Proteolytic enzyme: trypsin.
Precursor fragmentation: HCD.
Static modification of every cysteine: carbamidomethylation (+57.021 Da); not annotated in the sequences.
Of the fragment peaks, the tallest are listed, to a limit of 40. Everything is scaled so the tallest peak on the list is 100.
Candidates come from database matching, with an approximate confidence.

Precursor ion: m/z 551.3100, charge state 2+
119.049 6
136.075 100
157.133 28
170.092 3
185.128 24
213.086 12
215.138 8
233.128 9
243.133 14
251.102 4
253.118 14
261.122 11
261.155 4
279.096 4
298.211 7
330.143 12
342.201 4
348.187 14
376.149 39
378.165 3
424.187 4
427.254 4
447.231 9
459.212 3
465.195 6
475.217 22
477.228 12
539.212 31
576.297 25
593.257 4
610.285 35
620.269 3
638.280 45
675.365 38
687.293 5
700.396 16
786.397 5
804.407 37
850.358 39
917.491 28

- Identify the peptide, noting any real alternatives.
  1) ALLEVVQ[Deamidated]SGGK, 99%

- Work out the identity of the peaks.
  a(2) 157.13, b(2) 185.13, y(3) 261.16, b(3) 298.21, internal LEV 342.20, y(4) 348.19, b(4) 427.25, y(5) 477.23, y(6) 576.30, y(7) 675.37, y(8)-H2O 786.40, y(8) 804.41, y(9) 917.49

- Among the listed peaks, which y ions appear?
  y3, y4, y5, y6, y7, y8 and y9.

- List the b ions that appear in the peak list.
  b2, b3 and b4.

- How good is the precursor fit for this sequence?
  The expected m/z is 551.3111, making the error -2.1 ppm.